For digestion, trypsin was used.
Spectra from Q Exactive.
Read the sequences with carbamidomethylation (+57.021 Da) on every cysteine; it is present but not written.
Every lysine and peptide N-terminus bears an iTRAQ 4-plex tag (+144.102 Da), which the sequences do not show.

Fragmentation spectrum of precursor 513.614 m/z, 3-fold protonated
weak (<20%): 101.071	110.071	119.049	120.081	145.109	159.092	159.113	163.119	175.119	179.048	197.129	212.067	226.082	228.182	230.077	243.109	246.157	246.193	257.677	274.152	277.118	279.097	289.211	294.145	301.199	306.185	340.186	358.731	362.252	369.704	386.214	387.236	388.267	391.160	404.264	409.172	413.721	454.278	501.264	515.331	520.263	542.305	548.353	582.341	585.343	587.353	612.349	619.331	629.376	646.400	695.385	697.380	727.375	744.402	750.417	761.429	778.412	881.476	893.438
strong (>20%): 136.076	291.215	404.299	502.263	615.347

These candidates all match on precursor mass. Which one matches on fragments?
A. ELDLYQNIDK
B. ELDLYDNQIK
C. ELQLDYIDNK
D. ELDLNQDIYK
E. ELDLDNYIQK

Select B (ELDLYDNQIK). The b and y ion matches total 7 for A, 10 for B, 3 for C, 6 for D and 5 for E.

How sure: firm
Fragment ions:
* 291.215 = y(1)
* 404.299 = y(2)
* 646.400 = y(4)
* 761.429 = y(5)
* 274.152 = b(1)
* 387.236 = b(2)
* 502.263 = b(3)
* 615.347 = b(4)
* 778.412 = b(5)
* 893.438 = b(6)
* 515.331 = y(3)-NH3
* 629.376 = y(4)-NH3
* 744.402 = y(5)-NH3
* 246.157 = a(1)
* 587.353 = a(4)
* 750.417 = a(5)
* 230.077 = internal-DN
* 243.109 = internal-NQ
* 279.097 = internal-YD
* 101.071 = imm. Q
* 136.076 = imm. Y
* 145.109 = intact tag